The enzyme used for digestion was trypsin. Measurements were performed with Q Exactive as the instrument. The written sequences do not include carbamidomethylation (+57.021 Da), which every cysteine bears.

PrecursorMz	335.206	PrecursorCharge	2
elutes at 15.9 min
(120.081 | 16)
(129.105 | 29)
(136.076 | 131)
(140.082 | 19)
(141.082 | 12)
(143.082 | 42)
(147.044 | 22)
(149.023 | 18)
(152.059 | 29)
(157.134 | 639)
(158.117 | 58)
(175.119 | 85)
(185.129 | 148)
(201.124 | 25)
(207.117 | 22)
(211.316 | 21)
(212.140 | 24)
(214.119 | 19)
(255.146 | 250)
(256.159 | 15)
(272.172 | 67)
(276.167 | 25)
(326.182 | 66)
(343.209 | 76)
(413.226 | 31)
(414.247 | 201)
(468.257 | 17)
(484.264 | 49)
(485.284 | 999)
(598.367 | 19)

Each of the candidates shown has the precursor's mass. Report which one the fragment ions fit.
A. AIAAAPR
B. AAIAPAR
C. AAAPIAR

A, peptide AIAAAPR. Matches among the b and y ions: 7 for A, 5 for B and 4 for C.

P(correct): 99%
Peak identities: {"internal AA": 143.082, "a(2)": 157.134, "y(1)": 175.119, "b(2)": 185.129, "internal AAA": 214.119, "y(2)-17": 255.146, "y(2)": 272.172, "y(3)-17": 326.182, "y(3)": 343.209, "y(4)": 414.247, "y(5)-17": 468.257, "y(5)": 485.284, "y(6)": 598.367}